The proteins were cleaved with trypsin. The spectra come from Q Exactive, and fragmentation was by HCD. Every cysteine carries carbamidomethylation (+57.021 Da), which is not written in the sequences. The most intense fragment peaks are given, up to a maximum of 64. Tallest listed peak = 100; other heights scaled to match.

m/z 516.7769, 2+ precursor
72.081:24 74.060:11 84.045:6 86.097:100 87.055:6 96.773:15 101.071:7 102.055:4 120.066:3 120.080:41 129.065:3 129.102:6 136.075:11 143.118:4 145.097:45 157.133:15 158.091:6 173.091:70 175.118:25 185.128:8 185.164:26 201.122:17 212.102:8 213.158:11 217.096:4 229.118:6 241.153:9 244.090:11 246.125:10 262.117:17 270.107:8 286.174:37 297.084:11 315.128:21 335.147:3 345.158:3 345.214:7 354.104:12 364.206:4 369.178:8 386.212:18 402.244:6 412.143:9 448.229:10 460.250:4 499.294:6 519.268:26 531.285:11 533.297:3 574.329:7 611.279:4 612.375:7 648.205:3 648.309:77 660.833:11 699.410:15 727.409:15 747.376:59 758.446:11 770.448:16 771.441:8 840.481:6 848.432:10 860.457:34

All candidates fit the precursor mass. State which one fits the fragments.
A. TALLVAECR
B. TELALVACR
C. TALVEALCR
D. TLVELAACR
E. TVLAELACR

The answer is C, TALVEALCR. Matched b and y ion counts: 6 for A, 2 for B, 9 for C, 2 for D and 5 for E.

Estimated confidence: 99%
Assigned peaks:
- imm(V), 72.081
- a1, 74.060
- imm(E-H2O), 84.045
- imm(L/I), 86.097
- imm(E), 102.055
- a2, 145.097
- int AL-CO, 157.133
- y1-NH3, 158.091
- b2, 173.091
- y1, 175.118
- int AL, 185.128
- int LV-CO, 185.164
- int VE-CO, 201.122
- int LV, 213.158
- int VE, 229.118
- b3, 286.174
- y2, 335.147
- int ALC, 345.158
- y3, 448.229
- y4, 519.268
- y5, 648.309
- y6, 747.376
- y7, 860.457